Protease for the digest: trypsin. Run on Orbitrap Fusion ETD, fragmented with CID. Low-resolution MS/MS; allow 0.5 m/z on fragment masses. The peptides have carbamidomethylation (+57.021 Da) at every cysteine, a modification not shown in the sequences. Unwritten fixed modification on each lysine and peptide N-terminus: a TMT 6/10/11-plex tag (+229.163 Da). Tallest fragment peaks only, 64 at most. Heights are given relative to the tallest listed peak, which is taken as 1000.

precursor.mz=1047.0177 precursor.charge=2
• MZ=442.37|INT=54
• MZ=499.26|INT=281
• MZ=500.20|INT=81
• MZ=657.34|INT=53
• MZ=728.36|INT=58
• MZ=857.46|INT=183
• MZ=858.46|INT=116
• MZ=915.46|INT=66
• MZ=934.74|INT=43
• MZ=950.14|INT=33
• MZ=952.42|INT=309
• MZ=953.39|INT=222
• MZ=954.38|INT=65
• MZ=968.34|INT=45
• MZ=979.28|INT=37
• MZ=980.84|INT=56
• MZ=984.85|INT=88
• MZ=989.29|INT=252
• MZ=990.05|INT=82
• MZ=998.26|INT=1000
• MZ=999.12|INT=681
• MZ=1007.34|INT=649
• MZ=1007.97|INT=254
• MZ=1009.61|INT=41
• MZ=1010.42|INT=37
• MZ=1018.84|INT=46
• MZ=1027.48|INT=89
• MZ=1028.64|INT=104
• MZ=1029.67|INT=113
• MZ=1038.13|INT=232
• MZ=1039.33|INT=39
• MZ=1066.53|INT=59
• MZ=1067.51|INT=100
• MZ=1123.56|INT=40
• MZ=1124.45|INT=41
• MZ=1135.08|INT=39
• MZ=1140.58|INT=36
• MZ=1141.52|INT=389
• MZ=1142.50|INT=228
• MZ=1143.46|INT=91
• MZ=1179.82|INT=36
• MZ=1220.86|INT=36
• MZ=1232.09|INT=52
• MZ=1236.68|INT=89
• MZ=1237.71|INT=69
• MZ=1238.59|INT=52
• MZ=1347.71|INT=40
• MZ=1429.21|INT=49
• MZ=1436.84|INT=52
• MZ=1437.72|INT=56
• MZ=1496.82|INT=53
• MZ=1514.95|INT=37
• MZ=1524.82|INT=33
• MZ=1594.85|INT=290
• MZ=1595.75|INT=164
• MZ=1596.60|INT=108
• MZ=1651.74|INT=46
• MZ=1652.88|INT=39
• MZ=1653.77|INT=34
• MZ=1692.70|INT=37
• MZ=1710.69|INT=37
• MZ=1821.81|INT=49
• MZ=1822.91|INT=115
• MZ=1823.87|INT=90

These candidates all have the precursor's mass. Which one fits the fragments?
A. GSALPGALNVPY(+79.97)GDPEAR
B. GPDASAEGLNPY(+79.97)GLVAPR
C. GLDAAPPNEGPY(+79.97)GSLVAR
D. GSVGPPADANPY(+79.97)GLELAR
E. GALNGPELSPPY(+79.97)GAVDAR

Which one? B, GPDASAEGLNPY(+79.97)GLVAPR. Number of matched b and y ions: 2 for A, 16 for B, 4 for C, 1 for D and 0 for E.

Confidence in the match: 99%
Fragment ions:
  1141.52 b10
  952.42 y8
  1594.85 y15
  499.26 b3
  1038.13 prec-H2O++
  1142.50 b10 13C
  953.39 y8 13C
  857.46 b7
  1595.75 y15 13C
  858.46 b7 13C
  1236.68 y11
  1027.48 b9
  500.20 b3 13C
  1237.71 y11 13C
  1066.53 y9
  728.36 b6
  442.37 y4
  657.34 b5
  1238.59 b11
  1821.81 b16
  1651.74 b14
  1009.61 b9-H2O
  1124.45 b10-NH3
  1123.56 b10-H2O
  1347.71 y12-H2O
  1652.88 b14 13C
  1692.70 y16-NH3